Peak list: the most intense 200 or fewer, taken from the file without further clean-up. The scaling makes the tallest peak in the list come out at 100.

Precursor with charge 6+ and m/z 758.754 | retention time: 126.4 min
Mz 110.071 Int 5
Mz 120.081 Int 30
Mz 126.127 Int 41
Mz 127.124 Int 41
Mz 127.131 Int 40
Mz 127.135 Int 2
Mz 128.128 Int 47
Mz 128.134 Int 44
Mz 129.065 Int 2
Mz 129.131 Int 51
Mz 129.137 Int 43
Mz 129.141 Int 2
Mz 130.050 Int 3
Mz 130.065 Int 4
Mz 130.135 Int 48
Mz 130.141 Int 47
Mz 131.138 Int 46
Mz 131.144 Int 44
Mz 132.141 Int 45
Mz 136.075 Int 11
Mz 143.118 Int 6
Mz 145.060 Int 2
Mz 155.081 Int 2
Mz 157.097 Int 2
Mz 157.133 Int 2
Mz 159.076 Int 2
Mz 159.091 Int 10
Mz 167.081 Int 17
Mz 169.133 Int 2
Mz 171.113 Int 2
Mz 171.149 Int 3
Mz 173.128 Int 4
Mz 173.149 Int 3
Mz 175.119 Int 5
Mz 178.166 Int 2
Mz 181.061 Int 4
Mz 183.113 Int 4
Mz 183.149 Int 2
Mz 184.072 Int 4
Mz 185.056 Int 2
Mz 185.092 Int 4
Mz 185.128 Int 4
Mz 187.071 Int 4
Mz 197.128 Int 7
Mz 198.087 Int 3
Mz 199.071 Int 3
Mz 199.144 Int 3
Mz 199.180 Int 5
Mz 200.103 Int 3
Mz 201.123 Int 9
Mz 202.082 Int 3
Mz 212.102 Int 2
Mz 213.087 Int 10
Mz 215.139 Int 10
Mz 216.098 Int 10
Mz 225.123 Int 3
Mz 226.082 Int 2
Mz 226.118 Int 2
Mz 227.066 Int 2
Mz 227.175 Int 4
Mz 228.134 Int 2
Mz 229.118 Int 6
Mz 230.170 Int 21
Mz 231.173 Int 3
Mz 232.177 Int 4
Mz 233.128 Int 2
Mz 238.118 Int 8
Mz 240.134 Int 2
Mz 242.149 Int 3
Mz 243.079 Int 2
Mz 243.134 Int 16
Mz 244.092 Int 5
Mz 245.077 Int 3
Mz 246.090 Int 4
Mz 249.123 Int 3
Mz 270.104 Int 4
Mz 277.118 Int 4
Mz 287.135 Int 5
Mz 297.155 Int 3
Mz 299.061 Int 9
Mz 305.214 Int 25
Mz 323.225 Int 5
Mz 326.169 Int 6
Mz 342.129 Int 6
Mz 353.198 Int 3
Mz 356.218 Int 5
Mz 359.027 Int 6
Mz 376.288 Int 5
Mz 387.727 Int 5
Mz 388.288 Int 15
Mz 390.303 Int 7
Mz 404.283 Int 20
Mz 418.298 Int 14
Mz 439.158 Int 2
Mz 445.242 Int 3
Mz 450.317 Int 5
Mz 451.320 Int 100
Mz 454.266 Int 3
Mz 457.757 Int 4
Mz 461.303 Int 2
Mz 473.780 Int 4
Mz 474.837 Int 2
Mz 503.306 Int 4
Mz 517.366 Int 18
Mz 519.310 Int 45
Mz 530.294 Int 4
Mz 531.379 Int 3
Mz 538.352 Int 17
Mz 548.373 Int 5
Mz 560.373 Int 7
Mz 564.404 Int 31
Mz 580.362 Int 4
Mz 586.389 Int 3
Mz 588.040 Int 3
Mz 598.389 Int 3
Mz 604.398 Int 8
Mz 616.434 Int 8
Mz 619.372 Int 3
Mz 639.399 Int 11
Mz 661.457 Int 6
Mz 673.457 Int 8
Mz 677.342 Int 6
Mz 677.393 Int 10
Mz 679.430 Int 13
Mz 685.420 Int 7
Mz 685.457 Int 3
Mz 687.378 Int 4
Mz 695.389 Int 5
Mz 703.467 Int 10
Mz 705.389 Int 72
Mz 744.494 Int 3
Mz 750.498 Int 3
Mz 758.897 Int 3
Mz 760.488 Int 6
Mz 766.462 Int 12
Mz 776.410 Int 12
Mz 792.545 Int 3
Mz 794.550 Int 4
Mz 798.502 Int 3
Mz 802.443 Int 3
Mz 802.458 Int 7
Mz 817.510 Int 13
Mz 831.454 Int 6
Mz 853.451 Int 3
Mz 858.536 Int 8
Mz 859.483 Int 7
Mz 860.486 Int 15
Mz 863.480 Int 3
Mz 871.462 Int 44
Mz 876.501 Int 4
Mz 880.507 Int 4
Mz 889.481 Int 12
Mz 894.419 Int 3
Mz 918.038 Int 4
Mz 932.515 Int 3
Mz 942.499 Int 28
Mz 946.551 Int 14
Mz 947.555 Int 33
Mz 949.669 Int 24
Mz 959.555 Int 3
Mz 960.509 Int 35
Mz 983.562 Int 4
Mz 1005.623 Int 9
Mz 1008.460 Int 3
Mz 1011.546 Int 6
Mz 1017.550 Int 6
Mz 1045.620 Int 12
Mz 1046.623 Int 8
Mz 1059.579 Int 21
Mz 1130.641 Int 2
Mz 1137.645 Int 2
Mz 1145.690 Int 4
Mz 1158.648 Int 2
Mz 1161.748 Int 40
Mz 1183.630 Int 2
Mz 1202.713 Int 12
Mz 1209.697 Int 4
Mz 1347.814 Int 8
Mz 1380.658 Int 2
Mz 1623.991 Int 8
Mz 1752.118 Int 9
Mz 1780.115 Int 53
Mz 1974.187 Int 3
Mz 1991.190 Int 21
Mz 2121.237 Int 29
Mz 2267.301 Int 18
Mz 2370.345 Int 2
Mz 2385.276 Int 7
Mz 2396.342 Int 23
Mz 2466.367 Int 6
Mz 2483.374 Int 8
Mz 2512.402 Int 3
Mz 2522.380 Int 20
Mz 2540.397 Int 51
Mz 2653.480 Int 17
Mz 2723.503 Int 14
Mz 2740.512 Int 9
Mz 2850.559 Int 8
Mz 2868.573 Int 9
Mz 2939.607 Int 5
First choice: [TMTpro]-IVK[TMTpro]PNGEK[TMTpro]PDEFESGISQALLELEMNSDLK[TMTpro] [very strong]
PTMs: a TMTpro tag on the N-terminus, a TMTpro tag on K3, a TMTpro tag on K8 and a TMTpro tag on K30 | Monoisotopic mass: 4546.4987 Da | Bond coverage: 18 of 29 | Source protein: Small ribosomal subunit protein eS7 (Rps7, P62082) | Organism: Mus musculus | Neutral mass: 4546.480 Da | Stretches of unproven order: P4-D10, E11-F12, L20-E24
Explained peaks: immonium F = 120.081, tag reporter = 126.127, tag reporter = 127.124, tag reporter = 127.131, tag reporter = 127.135, tag reporter = 128.128, tag reporter = 128.134, tag reporter = 129.131, tag reporter = 129.137, tag reporter = 129.141, tag reporter = 130.135, tag reporter = 130.141, tag reporter = 131.138, tag reporter = 131.144, tag reporter = 132.141, int(SQA) = 287.135, cleaved tag = 305.214, int(PDE) = 342.129, int(LLE) = 356.218, a(1) = 390.303, b(1) = 418.298, y(1) = 451.320, b(2) = 517.366, y(2) = 564.404, int(GEK[TMTpro]) = 619.372, y(3) = 679.430, y(4) = 766.462, y(12)-H2O²⁺ = 831.454, y(5)-NH3 = 863.480, y(5) = 880.507, b(3) = 949.669, y(6) = 1011.546, b(10)-NH3 = 1974.187, b(10) = 1991.190, b(12) = 2267.301, b(13) = 2396.342, b(14)-NH3 = 2466.367, b(14) = 2483.374, a(15) = 2512.402, b(15)-H2O = 2522.380, b(15) = 2540.397, b(16) = 2653.480, b(17)-NH3 = 2723.503, b(17) = 2740.512, b(18)-H2O = 2850.559, b(18) = 2868.573, b(19) = 2939.607
Looks chimeric with: [TMTpro]-VLSVGGEVVGIVGYTSK[TMTpro]/3 at m/z 758.12, with y(2) = 538.352, b(3) = 604.398, y(3) = 639.399, b(4) = 703.467, b(5) = 760.488, y(4) = 802.458, b(6) = 817.510, y(5) = 859.483, b(7) = 946.551, b(8) = 1045.620

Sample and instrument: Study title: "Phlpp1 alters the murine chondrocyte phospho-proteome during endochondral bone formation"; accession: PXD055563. Organism of origin: Mus musculus. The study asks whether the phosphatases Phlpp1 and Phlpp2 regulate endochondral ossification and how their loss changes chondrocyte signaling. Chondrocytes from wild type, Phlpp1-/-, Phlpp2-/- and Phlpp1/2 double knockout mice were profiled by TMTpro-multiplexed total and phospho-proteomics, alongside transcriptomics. Recorded for this sample: material: chondrocytes; extract: total protein (unenriched); fraction: 05. Proteins were digested with trypsin. Data acquired on Orbitrap Fusion Lumos.